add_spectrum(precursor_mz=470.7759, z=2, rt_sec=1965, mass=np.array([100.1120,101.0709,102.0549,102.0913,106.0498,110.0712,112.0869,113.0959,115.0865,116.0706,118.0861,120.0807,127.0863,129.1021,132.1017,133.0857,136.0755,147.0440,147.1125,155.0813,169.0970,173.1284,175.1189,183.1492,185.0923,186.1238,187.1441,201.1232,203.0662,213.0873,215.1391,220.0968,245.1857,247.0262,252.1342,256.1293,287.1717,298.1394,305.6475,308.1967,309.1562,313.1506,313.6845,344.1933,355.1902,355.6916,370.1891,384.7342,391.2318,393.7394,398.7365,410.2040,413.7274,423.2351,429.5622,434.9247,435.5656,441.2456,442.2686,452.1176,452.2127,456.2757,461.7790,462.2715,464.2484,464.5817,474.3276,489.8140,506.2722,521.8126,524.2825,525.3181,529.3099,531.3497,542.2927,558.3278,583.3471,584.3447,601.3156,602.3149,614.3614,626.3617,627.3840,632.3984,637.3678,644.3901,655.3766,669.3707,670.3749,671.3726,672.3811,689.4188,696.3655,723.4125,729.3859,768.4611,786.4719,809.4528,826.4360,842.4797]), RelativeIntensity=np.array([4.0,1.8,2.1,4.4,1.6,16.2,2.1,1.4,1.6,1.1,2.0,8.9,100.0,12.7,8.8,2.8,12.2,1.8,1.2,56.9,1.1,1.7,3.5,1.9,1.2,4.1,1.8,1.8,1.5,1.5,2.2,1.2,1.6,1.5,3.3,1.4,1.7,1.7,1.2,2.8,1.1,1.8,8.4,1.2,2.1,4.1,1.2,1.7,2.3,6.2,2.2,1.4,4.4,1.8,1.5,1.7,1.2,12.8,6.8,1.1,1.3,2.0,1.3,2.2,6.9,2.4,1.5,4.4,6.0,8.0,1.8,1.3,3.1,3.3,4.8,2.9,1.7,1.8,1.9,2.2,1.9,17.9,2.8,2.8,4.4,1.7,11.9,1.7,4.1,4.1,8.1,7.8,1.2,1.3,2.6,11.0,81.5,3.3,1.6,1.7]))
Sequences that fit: {"GPPGTGKTLL": "toss-up", "GPPGTGKTLI": "toss-up"}
Measured neutral mass: 939.537 Da
Peak assignments for the leading candidate:
| m/z | ion |
|---|---|
| 127.0863 | a2 |
| 132.1017 | y1 |
| 155.0813 | b2 |
| 186.1238 | int GK |
| 187.1441 | int TL-CO |
| 215.1391 | int TL |
| 245.1857 | y2 |
| 252.1342 | b3 |
| 256.1293 | int PGT |
| 287.1717 | int TGK |
| 309.1562 | b4 |
| 313.1506 | int PGTG |
| 344.1933 | int GTGK |
| 384.7342 | y8-H2O^2+ |
| 393.7394 | y8^2+ |
| 410.2040 | b5 |
| 441.2456 | int PGTGK |
| 442.2686 | y9^2+ |
| 474.3276 | y4 |
| 531.3497 | y5 |
| 542.2927 | int PGTGKT |
| 632.3984 | y6 |
| 689.4188 | y7 |
| 696.3655 | b8 |
| 768.4611 | y8-H2O |
| 786.4719 | y8 |
| 809.4528 | b9 |

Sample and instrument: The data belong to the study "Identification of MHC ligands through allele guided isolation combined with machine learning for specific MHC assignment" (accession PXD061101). This one is from Homo sapiens. Recorded for this sample: strain: LP-1; material: cell line MHC class I immunopeptides; extract: 35% acetonitrile C18 elution. Protease digestion: not performed. Run on Q Exactive, fragmented with HCD.